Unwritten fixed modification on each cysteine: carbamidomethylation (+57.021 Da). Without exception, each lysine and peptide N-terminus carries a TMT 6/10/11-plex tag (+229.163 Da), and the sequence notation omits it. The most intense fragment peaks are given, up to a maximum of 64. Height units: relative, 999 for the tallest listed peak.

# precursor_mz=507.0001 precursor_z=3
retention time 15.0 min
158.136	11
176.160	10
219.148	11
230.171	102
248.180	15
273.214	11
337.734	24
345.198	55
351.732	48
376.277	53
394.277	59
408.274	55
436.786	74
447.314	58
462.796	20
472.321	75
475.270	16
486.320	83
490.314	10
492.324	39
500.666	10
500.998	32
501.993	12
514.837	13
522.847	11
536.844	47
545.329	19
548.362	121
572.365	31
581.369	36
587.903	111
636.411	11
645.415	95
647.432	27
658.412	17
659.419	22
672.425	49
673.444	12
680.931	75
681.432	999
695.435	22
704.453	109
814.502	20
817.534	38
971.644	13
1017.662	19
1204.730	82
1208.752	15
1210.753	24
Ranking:
1. DKIGVTAK (0.99)
PTMs: only the fixed ones
Molecular formula: C60[13C]12H126N13[15N]3O18
Precursor mass error: +2.3 ppm
Bonds covered: 7 of 7
Species: Chlamydomonas reinhardtii
Precursor neutral mass: 1517.978 Da
Residues whose order the peaks leave open: none
Matched peaks:
158.136	11 = ?
176.160	10 = ?
219.148	11 = ?
230.171	102 = intact tag
248.180	15 = ?
273.214	11 = ?
337.734	24 = ?
345.198	55 = b1
351.732	48 = b2 2+
376.277	53 = y1
394.277	59 = ?
408.274	55 = b3 2+
436.786	74 = b4 2+
447.314	58 = y2
462.796	20 = ?
472.321	75 = ?
475.270	16 = ?
486.320	83 = b5 2+
490.314	10 = ?
492.324	39 = ?
500.666	10 = ?
500.998	32 = p-H2O 3+
501.993	12 = ?
514.837	13 = ?
522.847	11 = ?
536.844	47 = b6 2+
545.329	19 = ?
548.362	121 = y3
572.365	31 = b7 2+
581.369	36 = ?
587.903	111 = y7 2+
636.411	11 = ?
645.415	95 = ?
647.432	27 = y4
658.412	17 = ?
659.419	22 = ?
672.425	49 = ?
673.444	12 = ?
680.931	75 = ?
681.432	999 = ?
695.435	22 = ?
704.453	109 = y5
814.502	20 = ?
817.534	38 = y6
971.644	13 = ?
1017.662	19 = ?
1204.730	82 = ?
1208.752	15 = ?
1210.753	24 = ?

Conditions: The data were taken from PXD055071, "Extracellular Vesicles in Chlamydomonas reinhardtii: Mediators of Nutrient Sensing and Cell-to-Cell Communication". The sample under study is from Chlamydomonas reinhardtii. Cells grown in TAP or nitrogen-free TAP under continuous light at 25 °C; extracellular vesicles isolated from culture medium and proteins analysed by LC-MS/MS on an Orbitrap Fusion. Sample conditions: material: extracellular vesicles from culture medium. Proteins were proteolysed with trypsin. Instrument and fragmentation method: Orbitrap Fusion, HCD.